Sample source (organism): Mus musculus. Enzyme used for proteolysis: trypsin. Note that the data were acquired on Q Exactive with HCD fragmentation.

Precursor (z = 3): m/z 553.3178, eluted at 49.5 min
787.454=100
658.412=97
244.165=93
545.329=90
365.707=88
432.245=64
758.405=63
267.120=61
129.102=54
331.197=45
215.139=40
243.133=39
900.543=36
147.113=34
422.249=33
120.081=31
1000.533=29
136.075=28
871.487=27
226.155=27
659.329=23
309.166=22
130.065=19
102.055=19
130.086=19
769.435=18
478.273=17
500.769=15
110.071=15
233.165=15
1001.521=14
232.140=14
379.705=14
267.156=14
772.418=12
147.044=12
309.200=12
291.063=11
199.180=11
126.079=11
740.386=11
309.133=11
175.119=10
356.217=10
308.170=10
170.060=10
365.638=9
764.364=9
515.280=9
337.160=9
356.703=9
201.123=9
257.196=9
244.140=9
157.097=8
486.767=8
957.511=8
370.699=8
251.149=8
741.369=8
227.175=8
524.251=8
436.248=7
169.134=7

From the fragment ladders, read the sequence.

Precursor record: m/z 553.3178 | charge 3+ | neutral mass 1656.932 Da.

The y-ion series, read from the C-terminus, with a start of 19.018 (water plus a proton):
y1 147.113: +128.095 = K
y2 244.165: +97.052 = P
y3 331.197: +87.032 = S
y4 432.245: +101.048 = T
y5 545.329: +113.084 = L/I
y6 658.412: +113.083 = L/I
y7 787.454: +129.042 = E
y8 900.543: +113.089 = L/I
The last y ion falls 757.40 short of MH+, which corresponds to residues not identified by this step

b-ion series, N-terminus onward, starting at 1.007 (a proton):
b2 257.196: +256.189 = possibly K + K
b4 515.280: +258.084 = possibly E + E
b6 659.329: +144.049 = perhaps G + S (order unknown)
b7 758.405: +99.076 = V
b8 871.487: +113.082 = L/I
b9 1000.533: +129.046 = E

Combined: [gap 256.189][gap 258.084][gap 144.049]VLELLTSPK. These steps give only the mass of each gap. L is written for L/I.

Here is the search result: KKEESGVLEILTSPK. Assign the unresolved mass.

The gap of 256.189 is KK, calculated 256.190.
The gap of 258.084 is EE, calculated 258.085.
The gap of 144.049 is SG, calculated 144.053.
Peptide mass: 1656.930 Da (calculated).

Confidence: 99%
Peak labels: 147.113: y1 +K | 244.165: y2 +P | 331.197: y3 +S | 432.245: y4 +T | 545.329: y5 +L | 658.412: y6 +I | 787.454: y7 +E | 900.543: y8 +L | 257.196: b2 +KK | 129.102: b2^2 | 515.280: b4 +EE | 659.329: b6 +SG | 758.405: b7 +V | 379.705: b7^2 | 871.487: b8 +L | 436.248: b8^2 | 1000.533: b9 +E | 500.769: b9^2 | 130.086: y1-17 | 226.155: y2-18 | 157.097: y3-18^2 | 740.386: b7-18 | 741.369: b7-17 | 370.699: b7-18^2 | 199.180: IL-28 internal | 215.139: LT internal | 227.175: IL internal | 243.133: LE internal | 356.217: LEI internal | 102.055: imm E